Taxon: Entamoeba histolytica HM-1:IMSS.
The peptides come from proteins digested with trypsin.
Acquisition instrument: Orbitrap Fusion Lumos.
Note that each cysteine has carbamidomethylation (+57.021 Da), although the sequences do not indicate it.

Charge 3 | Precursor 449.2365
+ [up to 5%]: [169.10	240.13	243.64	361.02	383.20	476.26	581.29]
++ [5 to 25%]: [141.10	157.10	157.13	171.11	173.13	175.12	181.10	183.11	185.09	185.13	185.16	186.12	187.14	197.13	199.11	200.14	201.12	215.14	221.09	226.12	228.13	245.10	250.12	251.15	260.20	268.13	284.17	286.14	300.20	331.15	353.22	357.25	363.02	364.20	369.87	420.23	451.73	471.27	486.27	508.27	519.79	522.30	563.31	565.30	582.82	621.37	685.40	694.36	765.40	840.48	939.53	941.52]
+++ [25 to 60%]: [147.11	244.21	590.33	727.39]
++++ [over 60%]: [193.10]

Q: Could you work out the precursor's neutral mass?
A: In daltons, 1344.688, from (m/z − 1.00728) × 3.

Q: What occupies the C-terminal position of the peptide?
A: Lysine, i.e. K.

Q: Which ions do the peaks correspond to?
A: y1+ = 147.11, int. SP-CO = 157.10, int. GL = 171.11, int. PT-H2O = 181.10, int. SP = 185.09, int. TL-CO = 187.14, a2+ = 193.10, int. TL-H2O = 197.13, int. PT = 199.11, int. TL = 215.14, b2+ = 221.09, int. LH = 251.15, y2+ = 260.20, int. SPT-H2O = 268.13, int. SPT = 286.14, int. GLC = 331.15, y6++ = 364.20, y3+ = 420.23, y8++ = 471.27, y9++ = 519.79, y10++ = 563.31, y5+ = 590.33, y6+ = 727.39, y7+ = 840.48, y8+ = 941.52

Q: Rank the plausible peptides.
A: GYSPTLHGLCLK
Match probability: 99%